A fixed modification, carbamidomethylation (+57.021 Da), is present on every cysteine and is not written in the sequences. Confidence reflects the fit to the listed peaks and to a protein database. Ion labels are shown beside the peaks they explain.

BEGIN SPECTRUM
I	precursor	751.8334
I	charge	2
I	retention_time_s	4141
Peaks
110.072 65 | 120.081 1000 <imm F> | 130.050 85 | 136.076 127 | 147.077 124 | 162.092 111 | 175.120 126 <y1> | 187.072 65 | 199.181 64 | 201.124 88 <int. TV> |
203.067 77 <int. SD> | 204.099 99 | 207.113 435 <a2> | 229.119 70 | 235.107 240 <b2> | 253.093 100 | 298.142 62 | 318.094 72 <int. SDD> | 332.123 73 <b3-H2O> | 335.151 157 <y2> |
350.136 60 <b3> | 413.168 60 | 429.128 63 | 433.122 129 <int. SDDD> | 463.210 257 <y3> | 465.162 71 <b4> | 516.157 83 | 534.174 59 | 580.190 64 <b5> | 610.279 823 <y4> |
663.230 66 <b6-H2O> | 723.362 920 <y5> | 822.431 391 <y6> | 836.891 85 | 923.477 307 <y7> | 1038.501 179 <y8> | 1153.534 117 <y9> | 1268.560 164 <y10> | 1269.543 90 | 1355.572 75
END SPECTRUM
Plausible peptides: {"FSDDDTVIFQCR": "very high"}
PTMs: only the fixed ones; Bonds covered: 10 of 11; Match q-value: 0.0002; Observed mass: 1501.652 Da; Order taken from the database: F1-S2

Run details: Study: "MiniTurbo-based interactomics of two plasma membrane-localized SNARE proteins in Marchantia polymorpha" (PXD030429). The analysed material came from Marchantia polymorpha. The peptides come from proteins digested with trypsin. Instrument: Q Exactive; fragmentation: HCD.